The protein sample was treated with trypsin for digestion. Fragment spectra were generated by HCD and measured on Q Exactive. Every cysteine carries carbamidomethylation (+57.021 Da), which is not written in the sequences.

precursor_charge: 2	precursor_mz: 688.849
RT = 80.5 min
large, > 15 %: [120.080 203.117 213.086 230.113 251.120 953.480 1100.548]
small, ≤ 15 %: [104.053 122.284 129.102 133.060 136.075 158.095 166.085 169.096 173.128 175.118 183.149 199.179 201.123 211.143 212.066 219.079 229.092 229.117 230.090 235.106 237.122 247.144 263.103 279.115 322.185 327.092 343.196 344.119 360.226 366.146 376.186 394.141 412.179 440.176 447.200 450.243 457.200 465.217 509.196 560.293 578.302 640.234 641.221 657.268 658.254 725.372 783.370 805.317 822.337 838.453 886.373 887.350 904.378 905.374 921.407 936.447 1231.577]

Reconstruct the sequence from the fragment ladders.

The neutral mass is 1375.683 Da for the 2+ precursor at m/z 688.849.

y series from the C-terminal end, starting value H2O + H+ (19.018):
y1 133.060: +114.042 = N
y2 230.113: +97.053 = P
y3 343.196: +113.083 = L/I
MH+ - last y ion: 1033.49 = a gap, left open

For the b series, read from the N-terminus and start from a proton (1.007):
b2 229.092: +228.085 = possibly M + P, or N + N
b3 344.119: +115.027 = D
b4 457.200: +113.081 = L/I
b? 822.337: +365.137 = a gap, left open
b? 921.407: +99.070 = V

The complement of y 343.196 lies 113.10 from b 921.407: L/I

Partial sequence: (228.085 Da)DL(365.137 Da)VLLPN. L stands for leucine or isoleucine, which have the same mass.

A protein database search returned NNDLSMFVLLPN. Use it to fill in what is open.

The gap of 228.085 is NN, calculated 228.086.
The gap of 365.137 is SMF, calculated 365.141.
The whole peptide comes to 1375.681 Da, against 1375.683 measured.

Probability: 99%
Assigned peaks: y1 +N 133.060 | y2 +P 230.113 | y3 +L 343.196 | b2 +NN 229.092 | b3 +D 344.119 | b4 +L 457.200 | b7 +SMF 822.337 | b8 +V 921.407 | y2-NH3 213.086 | b2-NH3 212.066 | b3-NH3 327.092 | b4-NH3 440.176 | b6-H2O 657.268 | b6-NH3 658.254 | b7-NH3 805.317 | b8-NH3 904.378 | int LS-CO 173.128 | int LP-CO 183.149 | int LS 201.123 | int LP 211.143 | int SM 219.079 | int DL 229.117 | int FV 247.144 | int MF-CO 251.120 | int MF 279.115 | int FVL 360.226 | int SMF 366.146 | int SMFV 465.217 | immonium M 104.053 | immonium F 120.080 | b8-NH3 isotope 905.374